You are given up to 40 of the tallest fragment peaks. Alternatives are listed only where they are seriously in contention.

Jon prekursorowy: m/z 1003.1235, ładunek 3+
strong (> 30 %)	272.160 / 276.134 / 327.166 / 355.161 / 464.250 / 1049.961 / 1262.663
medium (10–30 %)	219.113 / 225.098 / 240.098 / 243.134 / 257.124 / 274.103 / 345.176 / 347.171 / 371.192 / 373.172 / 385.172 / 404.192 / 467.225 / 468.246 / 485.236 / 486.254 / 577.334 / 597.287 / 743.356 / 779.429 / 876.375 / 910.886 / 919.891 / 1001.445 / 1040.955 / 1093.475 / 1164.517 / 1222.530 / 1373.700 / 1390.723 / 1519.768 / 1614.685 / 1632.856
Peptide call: SIAFQQFSPPNC[Carbamidomethyl]ESHLYNATTEHSLE, probability 0.60
Observed mass: 3006.349 Da
Annotation:
1049.961  y18^2+
272.160  b3
485.236  y4
243.134  y2-H2O
1093.475  y19^2+
1001.445  y9
347.171  int(AFQ)
1040.955  y18-H2O^2+
404.192  int(FQQ)
1164.517  y10
467.225  y4-H2O
1222.530  y21-NH3^2+

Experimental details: Sampled organism(s): Aliivibrio salmonicida LFI1238. Recorded for this sample: strain: LFI1238; medium: minimal medium with 1% beta-chitin as sole carbon source; time: mid-exponential phase. The digestion used trypsin. Which instrument and fragmentation? Q Exactive and HCD.